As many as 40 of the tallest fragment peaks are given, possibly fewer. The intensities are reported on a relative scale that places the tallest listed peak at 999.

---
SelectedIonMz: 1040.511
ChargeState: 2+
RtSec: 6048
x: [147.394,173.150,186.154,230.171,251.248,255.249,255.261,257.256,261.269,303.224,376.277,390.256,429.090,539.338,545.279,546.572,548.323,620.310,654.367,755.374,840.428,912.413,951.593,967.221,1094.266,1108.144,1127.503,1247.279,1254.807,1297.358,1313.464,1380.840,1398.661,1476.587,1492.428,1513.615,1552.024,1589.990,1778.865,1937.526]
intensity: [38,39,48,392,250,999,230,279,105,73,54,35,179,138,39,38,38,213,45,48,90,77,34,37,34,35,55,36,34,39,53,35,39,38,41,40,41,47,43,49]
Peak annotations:
y1 +K[TMT6plex]	376.277
y2 +Y	539.338
y3 +D	654.367
y5 +GE	840.428
b4	620.310
b6 +YE	912.413
b8 +QS	1127.503
a1	303.224
a2	390.256
tag ion	230.171
Ranked matches:
- [TMT6plex]-TSSDYEQSLGEDYK[TMT6plex] [0.99]
Formula: C84[13C]8H140N18[15N]2O34 | Calculated monoisotopic mass: 2079.0050 Da | Share of listed intensity explained: 28% | Bonds covered: 7 of 13

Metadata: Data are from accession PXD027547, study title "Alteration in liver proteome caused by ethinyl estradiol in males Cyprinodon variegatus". Origin (species): Cyprinodon variegatus. The sample: run type: fraction series; material: liver; sex: male; TMT mix: 5 ethinyl estradiol 100 ng/L pools and 5 solvent control (DMSO) pools; time: 7 days exposure. Enzyme used for proteolysis: trypsin. Spectra were acquired on LTQ Orbitrap Elite.